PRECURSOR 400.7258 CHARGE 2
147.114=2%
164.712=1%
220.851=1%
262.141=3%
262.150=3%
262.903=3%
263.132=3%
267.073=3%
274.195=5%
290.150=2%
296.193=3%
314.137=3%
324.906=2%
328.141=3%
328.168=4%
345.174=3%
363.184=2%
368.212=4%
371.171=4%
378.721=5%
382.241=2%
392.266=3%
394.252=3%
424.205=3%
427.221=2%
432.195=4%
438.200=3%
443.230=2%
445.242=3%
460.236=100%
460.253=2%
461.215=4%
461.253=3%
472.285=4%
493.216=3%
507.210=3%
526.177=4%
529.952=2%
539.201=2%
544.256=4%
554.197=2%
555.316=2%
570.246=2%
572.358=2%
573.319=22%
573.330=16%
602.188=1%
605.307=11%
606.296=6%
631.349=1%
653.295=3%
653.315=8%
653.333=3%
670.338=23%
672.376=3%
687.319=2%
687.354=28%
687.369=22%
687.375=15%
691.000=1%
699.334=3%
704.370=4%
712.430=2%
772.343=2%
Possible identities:
1) INIPTDK	0.99
Precursor mass error: -8.6 ppm | Bond coverage: 6 of 6 | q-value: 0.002 | Protein: Polyribonucleotide nucleotidyltransferase (pnp, Q9AC32) | Precursor neutral mass: 799.437 Da | Specificity: one end was not made by the enzyme | Stretches of unproven order: none
Matched peaks:
147.114 y1
262.141 y2
345.174 y3-H2O
363.184 y3
460.236 y4
555.316 y5-H2O
573.319 y5
670.338 y6-NH3
687.369 y6

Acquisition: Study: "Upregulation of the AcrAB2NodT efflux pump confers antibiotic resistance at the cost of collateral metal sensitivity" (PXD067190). organism=Caulobacter vibrioides. The sample: material: whole cells (total protein fraction). Peptides were generated by digestion with trypsin. Acquisition instrument: timsTOF Pro.